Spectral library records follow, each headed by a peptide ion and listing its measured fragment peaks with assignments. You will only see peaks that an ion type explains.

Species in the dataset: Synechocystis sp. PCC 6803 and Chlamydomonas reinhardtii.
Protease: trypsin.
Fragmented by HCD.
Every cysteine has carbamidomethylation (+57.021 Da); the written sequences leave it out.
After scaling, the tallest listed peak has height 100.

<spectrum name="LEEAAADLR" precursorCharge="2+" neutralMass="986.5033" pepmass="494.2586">
<mass_to_charge>215.139 243.133 272.123 403.229 474.265 545.305 745.381 874.423</mass_to_charge>
<RelativeIntensity>95 48 14 15 16 21 100 30</RelativeIntensity>
<annotation>"a2" "b2" "internal-EAA" "y3" "y4" "y5" "y7" "y8"</annotation>
</spectrum>
Estimated probability: 98%

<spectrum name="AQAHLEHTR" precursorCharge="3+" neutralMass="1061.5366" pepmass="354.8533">
<mass_to_charge>259.139 276.167 396.709 413.226 432.229 487.743 542.268 655.350</mass_to_charge>
<RelativeIntensity>26 28 81 66 33 58 76 100</RelativeIntensity>
<annotation>"y2-NH3" "y2" "y6²⁺" "y3" "y7²⁺" "y8-NH3²⁺" "y4" "y5"</annotation>
</spectrum>
Estimated probability: 99%

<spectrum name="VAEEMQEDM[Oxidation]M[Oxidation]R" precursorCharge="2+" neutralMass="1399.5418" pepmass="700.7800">
<mass_to_charge>143.118 171.113 175.119 300.155 330.129 405.189 469.190 520.219 584.219 649.260 713.257 777.317 841.314 908.357 972.353 1037.399 1083.401 1101.390</mass_to_charge>
<RelativeIntensity>61 100 16 52 14 30 17 19 21 40 42 59 58 53 62 45 17 23</RelativeIntensity>
<annotation>"a2" "b2" "y1" "b3" "internal-AEE" "y3-CH4SO" "y3" "y4-CH4SO" "y4" "y5-CH4SO" "y5" "y6-CH4SO" "y6" "y7-CH4SO" "y7" "y8-CH4SO" "y8-H2O" "y8"</annotation>
</spectrum>
Estimated probability: 99%